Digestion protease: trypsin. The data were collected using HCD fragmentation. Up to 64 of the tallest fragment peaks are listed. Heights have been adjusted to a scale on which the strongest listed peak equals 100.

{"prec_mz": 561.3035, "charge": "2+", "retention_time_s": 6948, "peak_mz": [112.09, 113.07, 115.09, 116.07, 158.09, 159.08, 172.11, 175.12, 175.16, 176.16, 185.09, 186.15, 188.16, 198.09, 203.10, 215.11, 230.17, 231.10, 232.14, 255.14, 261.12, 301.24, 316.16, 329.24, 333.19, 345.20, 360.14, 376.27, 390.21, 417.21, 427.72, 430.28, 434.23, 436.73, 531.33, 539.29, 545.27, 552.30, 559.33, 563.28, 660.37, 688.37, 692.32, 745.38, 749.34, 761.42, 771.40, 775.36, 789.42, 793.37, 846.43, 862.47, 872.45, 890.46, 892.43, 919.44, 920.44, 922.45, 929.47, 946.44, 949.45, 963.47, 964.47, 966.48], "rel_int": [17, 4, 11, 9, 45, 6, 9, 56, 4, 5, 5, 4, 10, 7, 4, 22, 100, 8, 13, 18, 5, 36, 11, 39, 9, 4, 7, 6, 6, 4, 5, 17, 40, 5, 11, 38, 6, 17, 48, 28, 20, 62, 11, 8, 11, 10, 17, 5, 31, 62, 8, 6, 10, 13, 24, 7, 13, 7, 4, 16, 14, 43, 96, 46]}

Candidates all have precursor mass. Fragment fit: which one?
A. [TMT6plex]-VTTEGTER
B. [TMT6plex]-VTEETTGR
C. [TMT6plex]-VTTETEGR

Pick B, [TMT6plex]-VTEETTGR.

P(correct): 99%
Fragment matches: {"imm(R-NH3)": 112.09, "y1-NH3": 158.09, "internal-TG": 159.08, "y1": 175.12, "internal-TT-H2O": 185.09, "internal-TT": 203.10, "y2-NH3": 215.11, "cleaved tag": 230.17, "internal-TE": 231.10, "y2": 232.14, "a1": 301.24, "y3-NH3": 316.16, "b1": 329.24, "y3": 333.19, "internal-TEE": 360.14, "y4-NH3": 417.21, "b2": 430.28, "y4": 434.23, "a3": 531.33, "y5-H2O": 545.27, "parent-H2O++": 552.30, "b3": 559.33, "y5": 563.28, "a4": 660.37, "b4": 688.37, "y6": 692.32, "a5": 761.42, "b5-H2O": 771.40, "y7-H2O": 775.36, "b5": 789.42, "y7": 793.37, "a6": 862.47, "b6-H2O": 872.45, "b6": 890.46, "b7-H2O": 929.47}